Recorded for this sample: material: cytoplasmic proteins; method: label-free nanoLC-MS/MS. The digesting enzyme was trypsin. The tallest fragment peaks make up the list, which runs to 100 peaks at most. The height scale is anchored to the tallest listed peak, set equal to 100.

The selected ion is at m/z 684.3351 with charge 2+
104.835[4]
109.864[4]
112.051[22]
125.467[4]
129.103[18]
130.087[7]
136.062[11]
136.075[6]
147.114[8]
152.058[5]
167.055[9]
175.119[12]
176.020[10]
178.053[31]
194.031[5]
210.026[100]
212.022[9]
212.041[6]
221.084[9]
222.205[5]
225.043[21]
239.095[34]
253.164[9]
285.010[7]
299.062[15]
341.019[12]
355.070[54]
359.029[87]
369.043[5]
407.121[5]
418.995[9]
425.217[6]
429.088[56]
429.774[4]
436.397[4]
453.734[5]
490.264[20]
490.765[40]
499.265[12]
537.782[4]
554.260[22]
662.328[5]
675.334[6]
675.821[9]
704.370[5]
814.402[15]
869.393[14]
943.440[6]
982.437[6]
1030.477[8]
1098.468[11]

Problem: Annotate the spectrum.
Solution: [(175.119, "y1"), (425.217, "y3"), (554.260, "y4"), (869.393, "y7"), (1098.468, "y9"), (499.265, "b4"), (814.402, "b7"), (943.440, "b8"), (1030.477, "b9"), (253.164, "b2-NH3"), (675.334, "precursor-H2O++"), (675.821, "precursor-NH3++"), (136.075, "immonium Y")]

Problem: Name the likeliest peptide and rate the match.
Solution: LRNDSLDESYR [0.90]

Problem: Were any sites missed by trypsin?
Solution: After R2; 1 in total.

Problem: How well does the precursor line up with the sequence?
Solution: Using the theoretical m/z of 684.3311, one obtains an error of +5.8 ppm.